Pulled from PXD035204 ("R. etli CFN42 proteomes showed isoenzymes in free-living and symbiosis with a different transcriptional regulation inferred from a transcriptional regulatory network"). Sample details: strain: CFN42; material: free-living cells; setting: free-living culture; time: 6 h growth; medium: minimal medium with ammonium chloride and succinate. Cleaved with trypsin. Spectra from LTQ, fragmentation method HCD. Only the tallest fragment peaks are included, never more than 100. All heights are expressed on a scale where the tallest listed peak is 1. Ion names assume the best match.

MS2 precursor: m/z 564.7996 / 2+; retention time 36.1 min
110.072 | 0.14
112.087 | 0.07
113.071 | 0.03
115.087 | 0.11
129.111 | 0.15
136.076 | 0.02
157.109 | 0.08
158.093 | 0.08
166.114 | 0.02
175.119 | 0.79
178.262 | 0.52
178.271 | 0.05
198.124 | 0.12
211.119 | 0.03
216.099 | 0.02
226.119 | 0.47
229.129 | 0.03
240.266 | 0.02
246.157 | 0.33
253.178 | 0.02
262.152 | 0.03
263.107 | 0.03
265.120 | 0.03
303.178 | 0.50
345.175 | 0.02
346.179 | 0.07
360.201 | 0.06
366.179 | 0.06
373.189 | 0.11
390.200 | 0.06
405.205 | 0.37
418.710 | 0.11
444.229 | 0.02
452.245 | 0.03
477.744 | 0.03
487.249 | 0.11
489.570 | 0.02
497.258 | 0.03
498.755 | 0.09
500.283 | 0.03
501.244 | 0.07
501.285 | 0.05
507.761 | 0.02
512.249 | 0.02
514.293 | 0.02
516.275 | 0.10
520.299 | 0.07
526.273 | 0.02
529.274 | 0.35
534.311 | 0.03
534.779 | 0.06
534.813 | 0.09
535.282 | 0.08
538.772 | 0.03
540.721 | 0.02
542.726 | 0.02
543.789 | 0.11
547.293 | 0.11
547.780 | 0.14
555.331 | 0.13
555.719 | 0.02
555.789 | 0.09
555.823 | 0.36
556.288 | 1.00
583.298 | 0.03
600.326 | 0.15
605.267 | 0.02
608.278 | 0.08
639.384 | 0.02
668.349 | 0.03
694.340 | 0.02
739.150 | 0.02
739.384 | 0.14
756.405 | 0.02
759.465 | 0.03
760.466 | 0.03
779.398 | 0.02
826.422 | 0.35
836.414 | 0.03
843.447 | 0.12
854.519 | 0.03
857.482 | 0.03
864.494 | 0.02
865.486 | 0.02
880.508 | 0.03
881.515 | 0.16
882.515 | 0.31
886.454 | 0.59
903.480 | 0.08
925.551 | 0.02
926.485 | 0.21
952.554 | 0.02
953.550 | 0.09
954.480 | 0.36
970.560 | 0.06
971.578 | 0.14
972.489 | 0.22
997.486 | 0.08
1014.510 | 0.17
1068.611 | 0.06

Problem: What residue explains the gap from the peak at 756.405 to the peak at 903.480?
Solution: That is a gap of 147.075, so it matches phenylalanine (F) (residue mass 147.068).

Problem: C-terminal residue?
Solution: R, arginine.

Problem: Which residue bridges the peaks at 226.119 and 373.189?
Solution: The difference is 147.070, which corresponds to phenylalanine (F), residue mass 147.068.

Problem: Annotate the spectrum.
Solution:
ion	m/z
immonium R-NH3	112.09
y(1)-H2O	157.11
y(1)-NH3	158.09
y(1)	175.12
a(2)	198.12
b(2)	226.12
y(2)-NH3	229.13
y(2)	246.16
y(3)	303.18
b(3)	373.19
b(7)-NH3^2	405.21
b(4)	444.23
y(8)^2	452.25
b(9)^2	477.74
y(9)-NH3^2	507.76
y(5)-NH3	512.25
y(9)^2	516.28
y(5)	529.27
precursor-NH3^2	556.29
b(5)-NH3	583.30
b(5)	600.33
y(6)-NH3	668.35
y(7)-NH3	739.38
y(7)	756.41
b(7)	826.42
y(8)-NH3	886.45
y(8)	903.48
a(9)	926.49
b(9)	954.48
y(9)-NH3	1014.51

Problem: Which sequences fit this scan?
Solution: PQFARPEGAR
Match probability: 99%

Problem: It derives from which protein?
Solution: Outer membrane protein, OmpA family (RHE_CH02417, Q2K7J1), residues 445 to 454.

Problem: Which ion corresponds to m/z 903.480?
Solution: Ion: y(8). m/z: 903.480. Corresponds to the last 8 residues (FARPEGAR), charge 1+.

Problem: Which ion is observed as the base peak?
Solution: mz=556.288; ion=precursor-NH3^2; description=the whole peptide after loss of ammonia

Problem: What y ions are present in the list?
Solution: y1, y2, y3, y5, y7, y8 and y9.